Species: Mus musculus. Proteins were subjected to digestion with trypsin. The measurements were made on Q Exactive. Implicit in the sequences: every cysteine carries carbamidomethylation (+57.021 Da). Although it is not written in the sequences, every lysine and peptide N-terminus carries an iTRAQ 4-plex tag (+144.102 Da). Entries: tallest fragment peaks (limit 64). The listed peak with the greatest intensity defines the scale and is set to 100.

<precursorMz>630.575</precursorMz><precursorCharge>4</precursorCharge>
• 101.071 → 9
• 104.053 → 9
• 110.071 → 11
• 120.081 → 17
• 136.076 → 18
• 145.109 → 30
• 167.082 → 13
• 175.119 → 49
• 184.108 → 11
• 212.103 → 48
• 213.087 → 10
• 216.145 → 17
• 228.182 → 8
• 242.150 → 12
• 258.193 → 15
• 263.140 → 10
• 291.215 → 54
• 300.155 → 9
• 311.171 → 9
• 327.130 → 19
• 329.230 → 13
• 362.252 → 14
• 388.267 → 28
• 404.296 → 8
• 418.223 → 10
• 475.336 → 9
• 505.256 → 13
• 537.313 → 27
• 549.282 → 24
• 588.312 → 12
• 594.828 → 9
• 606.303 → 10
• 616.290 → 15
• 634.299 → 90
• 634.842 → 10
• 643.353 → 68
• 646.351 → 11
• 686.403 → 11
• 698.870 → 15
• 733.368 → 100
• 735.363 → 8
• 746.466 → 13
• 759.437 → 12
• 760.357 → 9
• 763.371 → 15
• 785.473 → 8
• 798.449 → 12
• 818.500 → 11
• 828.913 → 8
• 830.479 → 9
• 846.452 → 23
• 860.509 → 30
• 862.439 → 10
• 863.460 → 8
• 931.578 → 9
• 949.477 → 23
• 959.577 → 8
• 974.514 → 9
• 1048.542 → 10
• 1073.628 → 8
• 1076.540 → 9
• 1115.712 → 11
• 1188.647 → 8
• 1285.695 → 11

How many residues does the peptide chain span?
Peptide length = 19 residues.

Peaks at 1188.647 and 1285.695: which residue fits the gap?
Spacing 97.048 -> proline (P), residue mass 97.053.

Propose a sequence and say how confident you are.
ICSEVLQMEPDNVNALKDR [0.99]

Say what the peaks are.
b5 at 733.368 | b4 at 634.299 | y10(2+) at 643.353 | y1 at 175.119 | cleaved tag at 145.109 | y6 at 860.509 | y8(2+) at 537.313 | b6 at 846.452 | int PDN at 327.130 | b4-H2O at 616.290 | b1 at 258.193 | y11-H2O(2+) at 698.870 | y5 at 746.466 | b3 at 505.256 | int LQ at 242.150 | y10 at 1285.695 | a4 at 606.303 | y10-NH3(2+) at 634.842 | int PD at 213.087 | b2 at 418.223 | imm Q at 101.071 | b7 at 974.514 | imm M at 104.053 | y9(2+) at 594.828 | y7 at 959.577 | y9 at 1188.647 | y13-NH3(2+) at 828.913 | y8 at 1073.628

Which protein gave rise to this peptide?
DnaJ homolog subfamily C member 3 (Dnajc3, Q91YW3), residues 328 to 346.

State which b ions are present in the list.
b1, b2, b3, b4, b5, b6 and b7.

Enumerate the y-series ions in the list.
y1, y5, y6, y7, y8, y9 and y10.